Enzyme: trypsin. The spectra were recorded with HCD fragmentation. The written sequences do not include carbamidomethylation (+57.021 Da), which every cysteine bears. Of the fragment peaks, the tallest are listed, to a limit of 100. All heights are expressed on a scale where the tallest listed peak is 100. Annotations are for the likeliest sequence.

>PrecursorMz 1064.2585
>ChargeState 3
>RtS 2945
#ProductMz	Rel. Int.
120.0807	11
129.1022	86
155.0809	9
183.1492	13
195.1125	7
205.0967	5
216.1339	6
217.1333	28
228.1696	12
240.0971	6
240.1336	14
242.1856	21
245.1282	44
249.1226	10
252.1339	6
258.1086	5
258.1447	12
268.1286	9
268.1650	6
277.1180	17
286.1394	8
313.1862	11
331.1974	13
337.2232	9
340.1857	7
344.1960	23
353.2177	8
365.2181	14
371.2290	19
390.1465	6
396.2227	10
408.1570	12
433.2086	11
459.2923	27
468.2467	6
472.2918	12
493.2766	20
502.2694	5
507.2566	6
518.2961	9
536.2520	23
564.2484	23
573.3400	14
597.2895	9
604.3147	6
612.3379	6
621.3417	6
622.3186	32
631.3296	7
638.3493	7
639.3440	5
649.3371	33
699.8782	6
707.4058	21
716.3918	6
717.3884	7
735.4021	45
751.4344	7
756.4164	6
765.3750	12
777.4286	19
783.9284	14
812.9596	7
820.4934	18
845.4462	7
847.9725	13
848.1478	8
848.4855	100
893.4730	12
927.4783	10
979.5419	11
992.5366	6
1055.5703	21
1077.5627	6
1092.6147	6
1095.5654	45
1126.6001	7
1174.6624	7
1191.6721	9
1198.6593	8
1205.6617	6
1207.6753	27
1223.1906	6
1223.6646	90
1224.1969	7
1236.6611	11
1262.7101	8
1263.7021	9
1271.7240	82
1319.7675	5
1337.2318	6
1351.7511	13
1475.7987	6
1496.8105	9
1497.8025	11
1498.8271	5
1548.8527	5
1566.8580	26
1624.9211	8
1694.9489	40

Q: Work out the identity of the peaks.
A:
- 459.2923: y4
- 716.3918: y6 +QE
- 845.4462: y7 +E
- 1055.5703: y9 +PI
- 1126.6001: y10 +A
- 1223.6646: y11 +P
- 612.3379: y11++
- 1351.7511: y12 +K
- 1694.9489: y15 +PFV
- 847.9725: y15++
- 1174.6624: y21++
- 1223.1906: y22++ +P
- 1271.7240: y23++ +P
- 1337.2318: y24++ +M
- 242.1856: b2 +LK
- 371.2290: b3 +E
- 518.2961: b4 +F
- 649.3371: b5 +M
- 1496.8105: b13
- 129.1022: y1-H2O
- 1205.6617: y11-H2O
- 1262.7101: y23-H2O++
- 353.2177: b3-H2O
- 631.3296: b5-H2O
- 621.3417: a5
- 252.1339: int PPG
- 268.1650: int PGL
- 313.1862: int PSK
- 340.1857: int PIE
- 344.1960: int PFV
- 365.2181: int PPGL
- 390.1465: int EFM-H2O
- 396.2227: int PGLQ
- 408.1570: int EFM
- 468.2467: int PIEQ
- 472.2918: int PFVK
- 493.2766: int PPGLQ
- 536.2520: int KEFM
- 597.2895: int PIEQE
- 622.3186: int PPGLQE
- 638.3493: int PGLQEL
- 120.0807: immonium F
- 1497.8025: b13 isotope

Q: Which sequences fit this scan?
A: LKEFMPPGLQELIPFVKPAPIEQEPSKK (high)

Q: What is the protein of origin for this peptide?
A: Serine--tRNA ligase, cytoplasmic (SARS1, P49591), residues 456 to 483.

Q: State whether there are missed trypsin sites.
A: n = 2; after K2 and K27.

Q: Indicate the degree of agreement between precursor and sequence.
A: The theoretical value, m/z 1064.2577, yields a relative error of +0.8 ppm.

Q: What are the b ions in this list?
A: b2, b3, b4, b5 and b13.